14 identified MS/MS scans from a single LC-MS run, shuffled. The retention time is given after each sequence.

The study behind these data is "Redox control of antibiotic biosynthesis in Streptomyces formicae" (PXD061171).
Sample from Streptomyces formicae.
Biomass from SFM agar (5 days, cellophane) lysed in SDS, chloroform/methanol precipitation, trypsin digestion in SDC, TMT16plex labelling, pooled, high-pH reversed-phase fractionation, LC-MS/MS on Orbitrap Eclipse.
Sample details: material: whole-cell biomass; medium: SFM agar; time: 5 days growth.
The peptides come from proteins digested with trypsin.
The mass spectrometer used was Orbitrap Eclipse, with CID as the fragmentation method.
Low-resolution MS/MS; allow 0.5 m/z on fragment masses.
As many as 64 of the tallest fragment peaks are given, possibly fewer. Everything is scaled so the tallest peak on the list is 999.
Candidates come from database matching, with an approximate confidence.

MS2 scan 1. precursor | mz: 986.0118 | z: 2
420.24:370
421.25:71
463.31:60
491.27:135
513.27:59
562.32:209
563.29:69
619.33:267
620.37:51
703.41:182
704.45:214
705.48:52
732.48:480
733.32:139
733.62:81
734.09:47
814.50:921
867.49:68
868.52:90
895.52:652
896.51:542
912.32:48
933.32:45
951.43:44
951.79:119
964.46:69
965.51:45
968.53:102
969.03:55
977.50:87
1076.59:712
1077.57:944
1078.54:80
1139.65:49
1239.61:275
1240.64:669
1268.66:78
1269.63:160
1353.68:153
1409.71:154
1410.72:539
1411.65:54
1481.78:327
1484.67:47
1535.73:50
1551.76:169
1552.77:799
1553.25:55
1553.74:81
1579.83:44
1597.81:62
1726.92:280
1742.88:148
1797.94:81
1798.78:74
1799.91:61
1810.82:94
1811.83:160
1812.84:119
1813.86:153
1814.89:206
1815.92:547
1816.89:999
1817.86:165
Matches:
  [TMTpro]-DAAGLYPFENTLEAR - near certain
Interpreted peaks: 420.24 is b1, 421.25 is b1 M+1, 463.31 is a2, 491.27 is b2, 562.32 is b3, 563.29 is b3 M+1, 619.33 is b4, 703.41 is y6, 704.45 is a5, 732.48 is b5, 733.32 is b5 M+1, 867.49 is a6, 895.52 is b6, 964.46 is a7, 1076.59 is y9, 1139.65 is b8, 1239.61 is y10, 1268.66 is b9, 1409.71 is y12, 1551.76 is y14, 1579.83 is b12-NH3
Eluted at 82.1 min

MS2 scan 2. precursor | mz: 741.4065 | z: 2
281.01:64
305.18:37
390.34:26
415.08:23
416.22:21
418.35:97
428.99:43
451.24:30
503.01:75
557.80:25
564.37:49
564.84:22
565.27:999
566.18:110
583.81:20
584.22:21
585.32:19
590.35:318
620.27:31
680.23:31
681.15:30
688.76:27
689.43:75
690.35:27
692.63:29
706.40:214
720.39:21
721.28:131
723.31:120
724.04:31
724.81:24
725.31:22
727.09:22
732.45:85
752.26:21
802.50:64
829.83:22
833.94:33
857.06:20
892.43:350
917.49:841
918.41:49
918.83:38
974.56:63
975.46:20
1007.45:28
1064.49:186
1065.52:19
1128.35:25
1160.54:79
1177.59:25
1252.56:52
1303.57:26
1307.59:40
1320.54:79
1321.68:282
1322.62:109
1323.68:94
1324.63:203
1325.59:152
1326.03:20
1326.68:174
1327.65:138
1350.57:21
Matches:
  [TMTpro]-LGDVLDGWFR - near certain
Interpreted peaks: 305.18 is y2-NH3, 390.34 is a1, 418.35 is b1, 565.27 is y4, 566.18 is y4 M+1, 590.35 is b3, 680.23 is y5, 689.43 is b4, 690.35 is b4 M+1, 732.45 is precursor-H2O++, 802.50 is b5, 892.43 is y7, 917.49 is b6, 918.41 is b6 M+1, 974.56 is b7, 975.46 is b7 M+1, 1007.45 is y8, 1064.49 is y9, 1065.52 is y9 M+1, 1160.54 is b8, 1307.59 is b9
Eluted at 102.1 min

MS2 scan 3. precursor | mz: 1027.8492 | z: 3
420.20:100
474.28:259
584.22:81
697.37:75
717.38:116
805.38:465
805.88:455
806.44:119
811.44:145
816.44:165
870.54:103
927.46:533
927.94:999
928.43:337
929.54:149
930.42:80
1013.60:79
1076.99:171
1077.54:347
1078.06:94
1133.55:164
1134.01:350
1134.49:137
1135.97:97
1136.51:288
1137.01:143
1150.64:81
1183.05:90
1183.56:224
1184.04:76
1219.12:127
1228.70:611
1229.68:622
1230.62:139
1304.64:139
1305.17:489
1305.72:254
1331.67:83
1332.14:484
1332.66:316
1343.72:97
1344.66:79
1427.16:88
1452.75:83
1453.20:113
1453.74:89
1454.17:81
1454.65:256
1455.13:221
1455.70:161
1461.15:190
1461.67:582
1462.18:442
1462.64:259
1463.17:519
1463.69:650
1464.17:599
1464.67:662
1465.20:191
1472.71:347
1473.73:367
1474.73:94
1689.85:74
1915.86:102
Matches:
  [TMTpro]-DYVESLRPETDEDWLIVAGDVAER - near certain
Interpreted peaks: 420.20 is b1, 474.28 is y4, 584.22 is b7++, 697.37 is b9++, 717.38 is y7, 805.38 is b11++, 811.44 is b4, 816.44 is y8, 927.46 is b13++, 1076.99 is b15++, 1134.01 is b16++, 1136.51 is y20++, 1150.64 is b7-NH3, 1183.56 is b17++, 1228.70 is y11, 1304.64 is b20++, 1332.14 is y23++, 1343.72 is y12, 1344.66 is y12 M+1, 1454.65 is b23++ or y13-H2O, 1472.71 is y13, 1473.73 is y13 M+1
Eluted at 91.2 min

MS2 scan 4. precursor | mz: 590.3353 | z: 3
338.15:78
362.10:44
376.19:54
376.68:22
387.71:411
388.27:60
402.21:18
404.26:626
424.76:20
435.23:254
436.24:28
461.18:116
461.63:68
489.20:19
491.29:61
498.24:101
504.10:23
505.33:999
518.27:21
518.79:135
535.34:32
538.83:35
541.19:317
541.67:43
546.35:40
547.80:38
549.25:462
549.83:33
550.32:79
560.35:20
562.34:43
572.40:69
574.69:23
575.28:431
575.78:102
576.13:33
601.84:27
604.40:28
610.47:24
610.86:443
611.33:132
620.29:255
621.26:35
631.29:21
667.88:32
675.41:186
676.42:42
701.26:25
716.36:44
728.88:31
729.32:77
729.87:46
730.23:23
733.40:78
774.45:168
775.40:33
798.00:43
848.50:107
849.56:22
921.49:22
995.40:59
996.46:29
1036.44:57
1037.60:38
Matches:
  [TMTpro]-VSIAVFDLANPYR - near certain
Interpreted peaks: 338.15 is y2, 387.71 is b5++, 404.26 is b1, 424.76 is y7++, 435.23 is y3, 436.24 is y3 M+1, 461.18 is b6++, 491.29 is b2, 498.24 is y8++, 518.79 is b7++, 547.80 is y9++, 549.25 is y4, 575.28 is b8++, 604.40 is b3, 610.86 is b9++, 620.29 is y5, 621.26 is y5 M+1, 667.88 is b10++, 675.41 is b4, 676.42 is b4 M+1, 733.40 is y6, 774.45 is b5, 775.40 is b5 M+1, 848.50 is y7, 849.56 is y7 M+1, 921.49 is b6, 995.40 is y8, 996.46 is y8 M+1
Eluted at 94.7 min

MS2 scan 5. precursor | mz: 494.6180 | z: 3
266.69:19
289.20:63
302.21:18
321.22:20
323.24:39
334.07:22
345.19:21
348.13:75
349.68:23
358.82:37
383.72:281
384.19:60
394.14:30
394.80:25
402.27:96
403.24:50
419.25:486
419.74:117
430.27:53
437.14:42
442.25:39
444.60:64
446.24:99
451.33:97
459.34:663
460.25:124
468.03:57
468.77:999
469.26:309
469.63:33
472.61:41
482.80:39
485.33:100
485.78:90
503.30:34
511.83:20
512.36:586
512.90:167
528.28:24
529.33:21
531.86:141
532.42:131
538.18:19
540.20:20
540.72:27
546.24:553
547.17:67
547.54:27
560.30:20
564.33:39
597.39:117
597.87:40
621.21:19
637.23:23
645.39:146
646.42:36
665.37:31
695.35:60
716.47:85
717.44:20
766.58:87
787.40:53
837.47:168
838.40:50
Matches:
  [TMTpro]-QVYAAVSGLNR - near certain
Interpreted peaks: 289.20 is y2, 323.24 is y6++, 358.82 is y7++, 383.72 is b4++, 402.27 is y3, 419.25 is b5++, 459.34 is y4, 460.25 is y4 M+1, 468.77 is b6++, 512.36 is b7++, 531.86 is b8-H2O++, 532.42 is b2, 546.24 is y5, 547.17 is y5 M+1, 597.39 is b9++, 645.39 is y6, 646.42 is y6 M+1, 695.35 is b3, 716.47 is y7, 717.44 is y7 M+1, 766.58 is b4, 787.40 is y8, 837.47 is b5, 838.40 is b5 M+1
Eluted at 65.0 min

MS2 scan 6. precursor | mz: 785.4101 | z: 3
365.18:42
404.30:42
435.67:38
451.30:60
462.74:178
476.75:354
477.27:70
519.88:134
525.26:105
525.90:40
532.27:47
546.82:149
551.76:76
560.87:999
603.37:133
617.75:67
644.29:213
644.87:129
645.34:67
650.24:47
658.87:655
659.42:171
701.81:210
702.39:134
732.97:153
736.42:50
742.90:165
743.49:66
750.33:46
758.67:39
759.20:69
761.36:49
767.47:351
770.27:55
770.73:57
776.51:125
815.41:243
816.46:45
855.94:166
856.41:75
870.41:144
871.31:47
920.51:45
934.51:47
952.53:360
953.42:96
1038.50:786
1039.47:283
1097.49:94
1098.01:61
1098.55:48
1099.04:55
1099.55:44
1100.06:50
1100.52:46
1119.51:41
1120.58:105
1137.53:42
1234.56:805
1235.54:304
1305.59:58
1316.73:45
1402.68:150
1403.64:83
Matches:
  [TMTpro]-VQAPDHPAPVPAPEPGGSGGGR - near certain
Interpreted peaks: 404.30 is b1, 435.67 is y10++, 476.75 is b6++, 519.88 is y12++, 525.26 is b7++, 532.27 is b2, 560.87 is b8++, 603.37 is b3, 617.75 is y14++, 644.29 is y8, 658.87 is b10++, 701.81 is y16++, 742.90 is b12++, 761.36 is y17-H2O++, 815.41 is b5, 816.46 is b5 M+1, 855.94 is b14++, 870.41 is y10, 871.31 is y10 M+1, 934.51 is b6-H2O, 952.53 is b6, 953.42 is b6 M+1, 1038.50 is y12, 1039.47 is y12 M+1, 1119.51 is y13-H2O, 1120.58 is b8, 1137.53 is y13, 1234.56 is y14, 1235.54 is y14 M+1, 1305.59 is y15, 1316.73 is b10, 1402.68 is y16, 1403.64 is y16 M+1
Eluted at 50.1 min

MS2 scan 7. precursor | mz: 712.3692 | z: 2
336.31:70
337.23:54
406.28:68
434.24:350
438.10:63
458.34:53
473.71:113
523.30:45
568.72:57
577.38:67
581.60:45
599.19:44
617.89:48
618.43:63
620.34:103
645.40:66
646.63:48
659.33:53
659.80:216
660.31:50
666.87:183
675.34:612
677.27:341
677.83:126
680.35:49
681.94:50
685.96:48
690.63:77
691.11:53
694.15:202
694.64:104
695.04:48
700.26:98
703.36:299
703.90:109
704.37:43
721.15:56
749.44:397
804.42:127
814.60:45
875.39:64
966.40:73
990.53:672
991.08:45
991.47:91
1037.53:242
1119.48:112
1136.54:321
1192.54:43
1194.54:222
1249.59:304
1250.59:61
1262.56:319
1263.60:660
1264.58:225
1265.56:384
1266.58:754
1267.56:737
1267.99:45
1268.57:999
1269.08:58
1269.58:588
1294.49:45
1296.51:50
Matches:
  [TMTpro]-EWEGC[Carbamidomethyl]AVLR - near certain
Interpreted peaks: 406.28 is a1, 434.24 is b1, 458.34 is y4, 618.43 is y5, 620.34 is b2, 675.34 is y6, 703.36 is precursor-H2O++, 749.44 is b3, 804.42 is y7, 966.40 is b5, 990.53 is y8, 1037.53 is b6, 1119.48 is b7-NH3, 1136.54 is b7, 1249.59 is b8, 1250.59 is b8 M+1
Eluted at 65.7 min

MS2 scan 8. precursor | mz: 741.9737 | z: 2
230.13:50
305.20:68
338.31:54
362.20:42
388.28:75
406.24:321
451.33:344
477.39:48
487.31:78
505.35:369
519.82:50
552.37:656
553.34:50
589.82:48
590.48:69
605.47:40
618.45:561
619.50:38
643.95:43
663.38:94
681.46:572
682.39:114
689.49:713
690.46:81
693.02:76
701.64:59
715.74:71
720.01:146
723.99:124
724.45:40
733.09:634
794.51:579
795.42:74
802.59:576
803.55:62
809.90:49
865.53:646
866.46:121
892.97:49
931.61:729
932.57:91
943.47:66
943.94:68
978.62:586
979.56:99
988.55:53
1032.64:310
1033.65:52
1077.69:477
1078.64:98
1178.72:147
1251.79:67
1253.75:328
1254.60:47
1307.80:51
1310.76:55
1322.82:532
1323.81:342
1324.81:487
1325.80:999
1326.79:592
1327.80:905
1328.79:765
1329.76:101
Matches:
  [TMTpro]-TVLALETK[TMTpro] - near certain
Interpreted peaks: 406.24 is b1, 451.33 is y1, 477.39 is a2, 487.31 is b2-H2O, 505.35 is b2, 552.37 is y2, 553.34 is y2 M+1, 590.48 is a3, 618.45 is b3, 619.50 is b3 M+1, 663.38 is y3-H2O, 681.46 is y3, 682.39 is y3 M+1, 689.49 is b4, 690.46 is b4 M+1, 733.09 is precursor-H2O++, 794.51 is y4, 795.42 is y4 M+1, 802.59 is b5, 803.55 is b5 M+1, 865.53 is y5, 866.46 is y5 M+1, 931.61 is b6, 932.57 is b6 M+1, 978.62 is y6, 979.56 is y6 M+1, 1032.64 is b7, 1033.65 is b7 M+1, 1077.69 is y7, 1078.64 is y7 M+1
Eluted at 72.4 min

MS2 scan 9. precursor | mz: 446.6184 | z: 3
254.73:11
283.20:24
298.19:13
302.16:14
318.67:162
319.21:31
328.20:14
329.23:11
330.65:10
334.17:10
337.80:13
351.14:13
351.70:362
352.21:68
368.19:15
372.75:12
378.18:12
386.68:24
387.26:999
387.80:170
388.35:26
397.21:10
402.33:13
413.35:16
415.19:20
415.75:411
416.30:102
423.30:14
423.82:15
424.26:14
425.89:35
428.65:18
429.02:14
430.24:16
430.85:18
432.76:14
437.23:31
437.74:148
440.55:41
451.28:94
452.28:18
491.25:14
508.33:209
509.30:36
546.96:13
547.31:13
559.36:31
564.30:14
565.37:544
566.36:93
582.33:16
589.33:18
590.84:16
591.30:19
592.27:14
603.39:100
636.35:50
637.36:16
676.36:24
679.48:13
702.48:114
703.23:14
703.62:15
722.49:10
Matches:
  [TMTpro]-IGQVAGGK[TMTpro] - near certain
Interpreted peaks: 283.20 is y3++, 318.67 is y4++, 351.70 is b4++, 387.26 is b5++, 415.75 is b6++, 451.28 is y1, 452.28 is y1 M+1, 508.33 is y2, 509.30 is y2 M+1, 565.37 is y3, 566.36 is y3 M+1, 603.39 is b3, 636.35 is y4, 637.36 is y4 M+1, 702.48 is b4
Eluted at 56.3 min

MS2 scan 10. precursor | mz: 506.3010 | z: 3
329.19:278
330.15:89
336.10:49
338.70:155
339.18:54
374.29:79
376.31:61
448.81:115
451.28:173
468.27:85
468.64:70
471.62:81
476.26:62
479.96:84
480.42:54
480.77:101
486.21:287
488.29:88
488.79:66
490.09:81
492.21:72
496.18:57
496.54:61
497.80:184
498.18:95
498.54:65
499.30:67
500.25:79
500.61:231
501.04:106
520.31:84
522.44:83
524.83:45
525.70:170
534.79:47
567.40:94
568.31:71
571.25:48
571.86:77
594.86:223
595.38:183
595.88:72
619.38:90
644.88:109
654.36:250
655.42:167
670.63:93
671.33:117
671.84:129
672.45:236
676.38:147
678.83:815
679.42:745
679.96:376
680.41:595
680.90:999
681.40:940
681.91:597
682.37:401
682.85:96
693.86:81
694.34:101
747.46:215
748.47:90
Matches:
  [TMTpro]-AGSVGAVSVRPGR - near certain
Interpreted peaks: 329.19 is y3, 336.10 is y6++, 374.29 is b6++, 376.31 is b1, 468.27 is y4-NH3, 492.21 is a3, 500.61 is precursor-H2O+++, 520.31 is b3, 571.25 is y12++, 594.86 is b10++, 619.38 is b4, 671.33 is y6, 671.84 is b12++, 676.38 is b5, 747.46 is b6, 748.47 is b6 M+1
Eluted at 45.9 min

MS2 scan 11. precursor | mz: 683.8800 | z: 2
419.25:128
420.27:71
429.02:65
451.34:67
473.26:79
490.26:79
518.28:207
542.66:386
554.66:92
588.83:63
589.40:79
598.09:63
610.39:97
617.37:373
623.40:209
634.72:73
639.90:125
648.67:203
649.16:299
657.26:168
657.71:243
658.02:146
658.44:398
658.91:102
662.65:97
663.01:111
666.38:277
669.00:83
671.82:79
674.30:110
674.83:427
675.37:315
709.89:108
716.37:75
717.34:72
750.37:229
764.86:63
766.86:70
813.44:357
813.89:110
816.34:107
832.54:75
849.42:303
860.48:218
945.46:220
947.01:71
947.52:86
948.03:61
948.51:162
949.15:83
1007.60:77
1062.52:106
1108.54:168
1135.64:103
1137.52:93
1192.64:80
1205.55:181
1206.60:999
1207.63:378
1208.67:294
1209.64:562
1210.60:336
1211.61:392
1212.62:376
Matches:
  [TMTpro]-NVVGWFQGR - near certain
Interpreted peaks: 419.25 is b1, 518.28 is b2, 589.40 is a3, 617.37 is b3, 674.83 is precursor-H2O++, 750.37 is y6, 849.42 is y7, 860.48 is b5, 948.51 is y8, 1007.60 is b6, 1135.64 is b7, 1192.64 is b8
Eluted at 76.0 min

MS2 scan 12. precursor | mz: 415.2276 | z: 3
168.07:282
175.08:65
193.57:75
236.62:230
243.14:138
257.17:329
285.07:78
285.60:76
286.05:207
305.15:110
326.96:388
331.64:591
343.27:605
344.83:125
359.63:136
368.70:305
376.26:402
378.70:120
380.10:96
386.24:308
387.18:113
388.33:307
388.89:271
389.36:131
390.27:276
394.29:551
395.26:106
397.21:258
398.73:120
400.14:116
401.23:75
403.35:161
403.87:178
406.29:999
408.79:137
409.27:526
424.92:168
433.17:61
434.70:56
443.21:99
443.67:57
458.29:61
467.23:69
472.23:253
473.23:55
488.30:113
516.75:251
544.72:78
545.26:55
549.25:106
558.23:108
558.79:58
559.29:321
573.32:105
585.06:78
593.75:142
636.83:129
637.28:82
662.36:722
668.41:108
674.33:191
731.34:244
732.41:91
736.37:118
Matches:
  [TMTpro]-AHGDAELAR - near certain
Interpreted peaks: 175.08 is y1, 257.17 is b2++, 285.60 is b3++, 343.27 is b4++, 376.26 is b1, 378.70 is b5++, 409.27 is precursor-H2O+++, 443.21 is b6++, 488.30 is y4, 559.29 is y5, 674.33 is y6, 731.34 is y7, 732.41 is y7 M+1
Eluted at 31.9 min

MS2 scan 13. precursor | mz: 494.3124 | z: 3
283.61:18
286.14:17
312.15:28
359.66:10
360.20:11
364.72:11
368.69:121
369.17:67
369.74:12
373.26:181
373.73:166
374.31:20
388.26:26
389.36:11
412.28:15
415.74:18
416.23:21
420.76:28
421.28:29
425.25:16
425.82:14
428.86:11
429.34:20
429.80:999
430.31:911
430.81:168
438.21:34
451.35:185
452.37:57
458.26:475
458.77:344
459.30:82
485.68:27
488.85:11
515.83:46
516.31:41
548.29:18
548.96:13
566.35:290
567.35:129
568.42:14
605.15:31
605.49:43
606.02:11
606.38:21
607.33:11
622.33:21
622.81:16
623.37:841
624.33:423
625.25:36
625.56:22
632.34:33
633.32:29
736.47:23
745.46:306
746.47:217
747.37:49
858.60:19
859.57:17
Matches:
  [TMTpro]-VVELIGDK[TMTpro] - near certain
Interpreted peaks: 312.15 is y3++, 368.69 is y4++, 373.26 is b4++, 420.76 is b5-H2O++, 429.80 is b5++, 451.35 is y1, 452.37 is y1 M+1, 458.26 is b6++, 515.83 is b7++, 566.35 is y2, 567.35 is y2 M+1, 623.37 is y3, 624.33 is y3 M+1, 632.34 is b3, 736.47 is y4, 745.46 is b4
Eluted at 79.7 min

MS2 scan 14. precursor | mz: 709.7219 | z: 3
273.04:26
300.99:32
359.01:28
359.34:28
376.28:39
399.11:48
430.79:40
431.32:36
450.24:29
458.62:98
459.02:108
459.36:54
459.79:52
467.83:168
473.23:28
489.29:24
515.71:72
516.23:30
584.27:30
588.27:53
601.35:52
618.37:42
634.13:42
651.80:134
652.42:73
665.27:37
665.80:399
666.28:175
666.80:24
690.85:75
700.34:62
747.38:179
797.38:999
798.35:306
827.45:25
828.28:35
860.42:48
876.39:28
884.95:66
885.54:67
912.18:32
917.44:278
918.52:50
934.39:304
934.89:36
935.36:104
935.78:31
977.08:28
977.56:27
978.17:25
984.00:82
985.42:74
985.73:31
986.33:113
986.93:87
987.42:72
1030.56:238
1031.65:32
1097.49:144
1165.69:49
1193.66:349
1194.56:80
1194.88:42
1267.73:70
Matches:
  [TMTpro]-AIEEIGLYHPVQNPSR - near certain
Interpreted peaks: 376.28 is b1, 458.62 is y8-H2O++, 467.83 is y8++, 473.23 is y4, 489.29 is b2, 584.27 is y5-NH3, 601.35 is y5, 618.37 is b3, 665.80 is b9++, 690.85 is y12++, 700.34 is y6, 747.38 is b4, 797.38 is y7, 798.35 is y7 M+1, 860.42 is b5, 884.95 is b13++, 917.44 is b6, 918.52 is b6 M+1, 934.39 is y8, 977.08 is b15++, 1030.56 is b7, 1031.65 is b7 M+1, 1097.49 is y9, 1193.66 is b8, 1194.56 is b8 M+1, 1267.73 is y11
Eluted at 69.2 min